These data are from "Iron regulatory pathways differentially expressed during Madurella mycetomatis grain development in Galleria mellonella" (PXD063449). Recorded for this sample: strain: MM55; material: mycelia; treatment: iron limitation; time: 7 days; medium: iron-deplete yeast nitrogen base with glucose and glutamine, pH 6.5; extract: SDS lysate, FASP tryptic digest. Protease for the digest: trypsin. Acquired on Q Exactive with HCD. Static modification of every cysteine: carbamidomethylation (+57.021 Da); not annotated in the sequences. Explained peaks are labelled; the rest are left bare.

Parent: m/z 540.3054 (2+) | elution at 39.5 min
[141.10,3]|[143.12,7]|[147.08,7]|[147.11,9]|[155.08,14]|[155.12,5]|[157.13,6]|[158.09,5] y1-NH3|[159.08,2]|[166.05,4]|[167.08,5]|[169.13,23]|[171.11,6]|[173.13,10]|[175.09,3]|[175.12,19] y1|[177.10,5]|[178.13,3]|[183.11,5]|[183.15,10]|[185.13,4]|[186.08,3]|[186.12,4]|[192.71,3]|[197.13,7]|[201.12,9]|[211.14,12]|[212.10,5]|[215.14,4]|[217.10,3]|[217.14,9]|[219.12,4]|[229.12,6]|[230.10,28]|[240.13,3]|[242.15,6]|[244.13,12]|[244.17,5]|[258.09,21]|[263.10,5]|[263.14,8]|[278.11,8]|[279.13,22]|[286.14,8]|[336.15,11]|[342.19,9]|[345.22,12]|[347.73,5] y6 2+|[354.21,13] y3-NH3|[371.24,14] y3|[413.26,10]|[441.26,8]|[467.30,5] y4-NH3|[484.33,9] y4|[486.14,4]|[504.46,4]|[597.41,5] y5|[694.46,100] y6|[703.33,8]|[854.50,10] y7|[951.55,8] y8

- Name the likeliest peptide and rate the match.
  GAPCPLLPVR
Estimated probability: 99%
Other contenders: none found

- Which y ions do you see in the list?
  y1, y3, y4, y5, y6, y7 and y8.

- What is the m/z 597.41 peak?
  The peak at m/z 597.41 is assigned to y5, which represents the last 5 residues (LLPVR), charge 1+.

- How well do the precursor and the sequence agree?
  That is an error of +0.5 ppm, since the calculated m/z is 540.3051.